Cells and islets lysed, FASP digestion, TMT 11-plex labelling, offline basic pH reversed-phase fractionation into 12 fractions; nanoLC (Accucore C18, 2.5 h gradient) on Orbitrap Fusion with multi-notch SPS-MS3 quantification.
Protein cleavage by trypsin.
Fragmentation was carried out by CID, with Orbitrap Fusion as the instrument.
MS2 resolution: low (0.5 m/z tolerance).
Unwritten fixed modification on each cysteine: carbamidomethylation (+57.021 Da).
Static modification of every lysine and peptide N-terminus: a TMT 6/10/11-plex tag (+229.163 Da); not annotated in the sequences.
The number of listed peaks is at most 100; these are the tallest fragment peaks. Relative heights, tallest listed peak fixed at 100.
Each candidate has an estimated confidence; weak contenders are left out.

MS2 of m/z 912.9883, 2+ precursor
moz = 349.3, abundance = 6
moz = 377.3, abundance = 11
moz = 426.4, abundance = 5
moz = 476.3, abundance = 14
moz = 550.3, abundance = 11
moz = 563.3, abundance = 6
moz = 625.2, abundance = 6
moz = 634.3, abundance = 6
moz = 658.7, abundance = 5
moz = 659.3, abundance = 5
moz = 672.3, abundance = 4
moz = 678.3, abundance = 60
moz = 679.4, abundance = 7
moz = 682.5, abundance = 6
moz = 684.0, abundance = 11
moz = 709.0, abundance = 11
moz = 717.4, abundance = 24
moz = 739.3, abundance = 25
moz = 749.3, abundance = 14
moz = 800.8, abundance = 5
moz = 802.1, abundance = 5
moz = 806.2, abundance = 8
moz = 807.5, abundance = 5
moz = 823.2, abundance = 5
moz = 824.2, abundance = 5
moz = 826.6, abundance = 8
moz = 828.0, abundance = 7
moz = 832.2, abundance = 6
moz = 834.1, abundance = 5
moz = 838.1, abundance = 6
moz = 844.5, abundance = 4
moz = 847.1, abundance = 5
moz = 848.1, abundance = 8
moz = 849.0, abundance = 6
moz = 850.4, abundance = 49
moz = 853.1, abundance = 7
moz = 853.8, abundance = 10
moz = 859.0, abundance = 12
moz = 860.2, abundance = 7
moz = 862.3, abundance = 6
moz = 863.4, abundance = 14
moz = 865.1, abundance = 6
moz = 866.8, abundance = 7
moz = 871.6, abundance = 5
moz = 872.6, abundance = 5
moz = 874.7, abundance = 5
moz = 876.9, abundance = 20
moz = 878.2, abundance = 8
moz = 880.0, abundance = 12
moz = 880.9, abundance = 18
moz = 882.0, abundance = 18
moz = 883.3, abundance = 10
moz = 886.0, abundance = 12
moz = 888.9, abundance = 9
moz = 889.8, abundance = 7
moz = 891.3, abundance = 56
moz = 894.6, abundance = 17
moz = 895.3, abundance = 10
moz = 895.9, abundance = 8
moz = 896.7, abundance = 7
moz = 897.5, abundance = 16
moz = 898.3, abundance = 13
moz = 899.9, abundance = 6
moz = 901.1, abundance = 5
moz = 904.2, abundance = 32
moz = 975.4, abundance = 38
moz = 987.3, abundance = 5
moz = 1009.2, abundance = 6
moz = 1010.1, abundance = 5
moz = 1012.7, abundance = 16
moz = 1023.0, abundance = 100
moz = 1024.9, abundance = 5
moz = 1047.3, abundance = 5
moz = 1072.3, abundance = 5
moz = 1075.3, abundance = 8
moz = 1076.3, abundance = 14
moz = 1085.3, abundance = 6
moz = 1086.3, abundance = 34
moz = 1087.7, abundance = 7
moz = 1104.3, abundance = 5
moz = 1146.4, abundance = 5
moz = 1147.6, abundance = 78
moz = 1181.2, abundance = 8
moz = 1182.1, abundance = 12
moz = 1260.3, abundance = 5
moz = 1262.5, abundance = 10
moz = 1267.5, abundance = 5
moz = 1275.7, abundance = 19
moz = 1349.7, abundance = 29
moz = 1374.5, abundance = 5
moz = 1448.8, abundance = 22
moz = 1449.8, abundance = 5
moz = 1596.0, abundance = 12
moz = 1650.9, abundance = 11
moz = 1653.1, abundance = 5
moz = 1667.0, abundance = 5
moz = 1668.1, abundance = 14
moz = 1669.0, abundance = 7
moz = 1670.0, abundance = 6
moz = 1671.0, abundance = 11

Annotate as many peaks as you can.
349.3: a1; 377.3: b1; 476.3: b2; 550.3: y4; 563.3: b3; 678.3: b4; 679.4: y5; 749.3: b5; 850.4: b6; 904.2: precursor-H2O++; 975.4: y8; 1147.6: y10; 1262.5: y11; 1275.7: b10; 1349.7: y12; 1448.8: y13; 1449.8: y13 isotope; 1650.9: b13

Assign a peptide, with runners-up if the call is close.
FVSDATPQAEVYLR (high, 99%)

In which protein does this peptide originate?
TBC1 domain family member 7 (TBC1D7, Q9P0N9), residues 97 to 110.

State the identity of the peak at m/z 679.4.
What appears at m/z 679.4 is y5, namely the last 5 residues (EVYLR), charge 1+.

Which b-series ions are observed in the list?
b1, b2, b3, b4, b5, b6, b10 and b13.

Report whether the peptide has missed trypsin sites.
None.